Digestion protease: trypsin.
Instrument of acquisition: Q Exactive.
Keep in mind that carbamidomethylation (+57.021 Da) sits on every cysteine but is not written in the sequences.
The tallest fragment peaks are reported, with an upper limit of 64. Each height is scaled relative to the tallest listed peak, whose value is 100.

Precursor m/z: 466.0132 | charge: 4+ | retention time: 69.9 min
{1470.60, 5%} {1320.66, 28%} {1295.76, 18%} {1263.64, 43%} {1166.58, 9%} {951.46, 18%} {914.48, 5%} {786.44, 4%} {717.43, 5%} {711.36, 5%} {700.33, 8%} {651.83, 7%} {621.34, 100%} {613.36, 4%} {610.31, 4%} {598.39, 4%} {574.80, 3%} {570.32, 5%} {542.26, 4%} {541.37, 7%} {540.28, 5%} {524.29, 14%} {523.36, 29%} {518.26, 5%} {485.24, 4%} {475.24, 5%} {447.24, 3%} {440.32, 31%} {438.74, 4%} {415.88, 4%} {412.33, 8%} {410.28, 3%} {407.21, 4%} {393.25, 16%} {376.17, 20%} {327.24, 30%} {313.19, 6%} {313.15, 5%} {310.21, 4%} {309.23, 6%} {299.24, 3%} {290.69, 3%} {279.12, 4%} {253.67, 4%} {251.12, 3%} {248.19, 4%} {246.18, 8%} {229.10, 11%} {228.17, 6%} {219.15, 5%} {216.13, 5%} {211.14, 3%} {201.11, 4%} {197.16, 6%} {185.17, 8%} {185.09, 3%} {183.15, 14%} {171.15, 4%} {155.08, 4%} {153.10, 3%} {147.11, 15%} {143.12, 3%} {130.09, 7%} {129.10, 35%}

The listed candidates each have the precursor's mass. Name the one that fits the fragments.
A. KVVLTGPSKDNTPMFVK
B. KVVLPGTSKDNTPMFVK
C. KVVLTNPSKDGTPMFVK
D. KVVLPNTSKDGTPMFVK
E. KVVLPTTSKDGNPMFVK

A

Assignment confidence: near certain, 99%
Annotation: y1-H2O at 129.10; y1-NH3 at 130.09; y1 at 147.11; internal GP at 155.08; internal PS at 185.09; internal PM-CO at 201.11; b2-NH3 at 211.14; internal SK at 216.13; b2 at 228.17; internal PM at 229.10; y2 at 246.18; internal MF-CO at 251.12; internal MF at 279.12; b6-H2O 2+ at 290.69; a3 at 299.24; b3-H2O at 309.23; b3-NH3 at 310.21; internal NTP at 313.15; internal PSK at 313.19; b3 at 327.24; internal PMF at 376.17; y3 at 393.25; a4 at 412.33; b4 at 440.32; internal PMFV at 475.24; b5-H2O at 523.36; y4 at 524.29; y9 2+ at 540.28; b5 at 541.37; internal PSKDN at 542.26; b11 2+ at 570.32; y10-H2O 2+ at 574.80; b6 at 598.39; y5 at 621.34; y12-H2O 2+ at 651.83; y13 2+ at 711.36; y8 at 951.46; y10 at 1166.58; y11 at 1263.64; y12 at 1320.66